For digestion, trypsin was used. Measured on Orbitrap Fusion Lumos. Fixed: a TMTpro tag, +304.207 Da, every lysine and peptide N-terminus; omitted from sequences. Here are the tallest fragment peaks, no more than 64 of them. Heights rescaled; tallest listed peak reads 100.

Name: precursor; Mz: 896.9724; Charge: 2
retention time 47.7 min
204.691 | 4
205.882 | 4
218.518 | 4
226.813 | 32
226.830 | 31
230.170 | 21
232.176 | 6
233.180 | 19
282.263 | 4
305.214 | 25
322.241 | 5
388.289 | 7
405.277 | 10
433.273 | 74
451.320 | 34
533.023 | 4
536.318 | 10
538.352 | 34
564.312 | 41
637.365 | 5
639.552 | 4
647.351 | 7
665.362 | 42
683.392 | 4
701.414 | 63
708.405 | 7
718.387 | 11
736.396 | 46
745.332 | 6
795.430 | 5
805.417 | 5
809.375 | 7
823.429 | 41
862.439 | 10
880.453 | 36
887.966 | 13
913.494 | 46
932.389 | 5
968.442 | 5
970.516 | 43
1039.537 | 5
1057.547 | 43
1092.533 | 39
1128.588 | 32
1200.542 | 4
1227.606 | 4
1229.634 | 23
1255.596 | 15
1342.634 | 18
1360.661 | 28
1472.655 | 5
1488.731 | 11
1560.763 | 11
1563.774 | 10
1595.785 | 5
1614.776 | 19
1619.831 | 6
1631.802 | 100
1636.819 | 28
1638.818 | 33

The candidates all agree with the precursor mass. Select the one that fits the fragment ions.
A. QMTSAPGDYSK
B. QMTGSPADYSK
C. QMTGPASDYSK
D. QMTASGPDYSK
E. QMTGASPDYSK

Option D, QMTASGPDYSK. Per candidate, the matched b and y ions number 14 for A, 12 for B, 12 for C, 18 for D and 14 for E.

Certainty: 0.99
Fragment assignments: 433.273 (b1) | 701.414 (y3) | 736.396 (b4) | 913.494 (y5) | 970.516 (y6) | 1057.547 (y7) | 665.362 (b3) | 564.312 (b2) | 823.429 (b5) | 1092.533 (b8) | 880.453 (b6) | 538.352 (y2) | 451.320 (y1) | 1128.588 (y8) | 1360.661 (y10) | 305.214 (whole tag) | 1229.634 (y9) | 1342.634 (b10) | 1255.596 (b9) | 887.966 (precursor-H2O^2+) | 718.387 (b4-H2O) | 536.318 (a2) | 862.439 (b6-H2O) | 405.277 (a1) | 647.351 (b3-H2O) | 708.405 (a4) | 637.365 (a3) | 805.417 (b5-H2O) | 1039.537 (y7-H2O) | 795.430 (a5) | 1227.606 (a9)